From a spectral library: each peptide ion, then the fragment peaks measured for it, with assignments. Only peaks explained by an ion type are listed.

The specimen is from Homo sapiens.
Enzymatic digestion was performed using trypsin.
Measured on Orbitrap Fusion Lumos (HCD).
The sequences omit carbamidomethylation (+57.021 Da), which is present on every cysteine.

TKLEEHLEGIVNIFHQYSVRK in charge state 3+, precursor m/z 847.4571
187.108	185	int(SV)
228.134	177	int(NI)
230.150	297	b2
343.234	199	b3
459.253	346	y7^2
532.787	223	y8^2
625.343	174	b11^2
646.349	175	y10^2
652.378	391	y5
682.366	511	b12^2
738.379	246	b6
738.906	176	b13^2
739.403	176	b13^2 isotope
771.079	352	y19^3
780.437	664	y6
841.789	407	p-17^3
845.457	326	y14^2
851.464	213	b7
902.000	338	y15^2
917.497	999	y7
970.531	357	y16^2
971.030	519	y16^2 isotope
980.507	170	b8
1035.051	280	y17^2
1035.551	395	y17^2 isotope
1037.527	187	b9
1064.565	884	y8
1099.572	319	y18^2
1100.073	471	y18^2 isotope
1150.606	189	b10
1156.116	394	y19^2
1177.649	262	y9
1291.691	357	y10
1363.723	282	b12
1476.804	174	b13
1560.862	172	y13
1623.879	202	b14
Certainty: 99%